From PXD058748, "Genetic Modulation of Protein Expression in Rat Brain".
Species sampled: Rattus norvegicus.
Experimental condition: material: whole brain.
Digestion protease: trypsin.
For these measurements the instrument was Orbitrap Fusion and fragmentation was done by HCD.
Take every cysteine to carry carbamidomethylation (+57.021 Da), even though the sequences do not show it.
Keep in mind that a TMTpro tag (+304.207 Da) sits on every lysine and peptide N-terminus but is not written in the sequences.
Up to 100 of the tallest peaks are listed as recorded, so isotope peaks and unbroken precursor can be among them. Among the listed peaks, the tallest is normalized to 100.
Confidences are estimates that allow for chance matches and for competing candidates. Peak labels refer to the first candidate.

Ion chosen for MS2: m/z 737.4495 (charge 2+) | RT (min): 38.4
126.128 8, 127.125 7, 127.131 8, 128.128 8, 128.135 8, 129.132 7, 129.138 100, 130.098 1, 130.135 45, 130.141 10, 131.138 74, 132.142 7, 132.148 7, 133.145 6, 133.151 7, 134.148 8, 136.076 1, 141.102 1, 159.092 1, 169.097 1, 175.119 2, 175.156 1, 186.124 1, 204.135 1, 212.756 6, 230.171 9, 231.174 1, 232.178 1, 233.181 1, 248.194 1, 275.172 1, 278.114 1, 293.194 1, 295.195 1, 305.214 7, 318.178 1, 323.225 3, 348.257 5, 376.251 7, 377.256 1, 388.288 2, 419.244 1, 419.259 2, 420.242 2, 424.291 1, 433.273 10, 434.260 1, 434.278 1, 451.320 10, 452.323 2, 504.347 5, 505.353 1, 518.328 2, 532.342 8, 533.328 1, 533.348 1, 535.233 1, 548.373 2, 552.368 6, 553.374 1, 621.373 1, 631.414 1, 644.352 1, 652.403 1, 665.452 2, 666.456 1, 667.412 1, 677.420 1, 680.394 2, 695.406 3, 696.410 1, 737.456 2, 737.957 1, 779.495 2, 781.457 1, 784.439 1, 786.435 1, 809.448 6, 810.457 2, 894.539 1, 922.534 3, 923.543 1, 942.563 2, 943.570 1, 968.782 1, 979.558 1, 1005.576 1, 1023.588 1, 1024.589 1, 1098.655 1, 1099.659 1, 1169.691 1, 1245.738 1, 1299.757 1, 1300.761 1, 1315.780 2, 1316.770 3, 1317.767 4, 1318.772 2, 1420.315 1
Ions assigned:
reporter	129.138
reporter	131.138
reporter	130.135
b_2	433.273
reporter	130.141
y_1	451.320
reporter	127.131
reporter	134.148
reporter	128.135
reporter	128.128
reporter	126.128
b_3	532.342
reporter	129.132
whole tag	305.214
reporter	132.142
b_1	376.251
reporter	133.151
reporter	132.148
reporter	127.125
reporter	133.145
y_2	552.368
b_5	809.448
a_3	504.347
a_1	348.257
b_4	695.406
b_6	922.534
y_4	779.495
y_3	665.452
y_5	942.563
y_1 M+1	452.323
precursor²⁺	737.456
b_5 M+1	810.457
precursor²⁺ M+1	737.957
b_6 M+1	923.543
b_7	1023.588
b_3 M+1	533.348
y_7	1098.655
immonium Y	136.076
internal-YN	278.114
a_4	667.412
a_3 M+1	505.353
b_2 M+1	434.278
y_2 M+1	553.374
y_5 M+1	943.570
y_7 M+1	1099.659
b_4 M+1	696.410
a_6	894.539
b_1 M+1	377.256
b_7-H2O	1005.576
a_5	781.457
y_3 M+1	666.456
b_7 M+1	1024.589
Possible identities: {"AGVYNLTK": 0.99}
Modified residues: only the fixed ones
Chemical formula: C55[13C]14H114N12[15N]4O18
Mass error: -0.2 ppm
Bonds covered: 7 of 7
Protein's organism: Rattus norvegicus
Observed mass: 1472.884 Da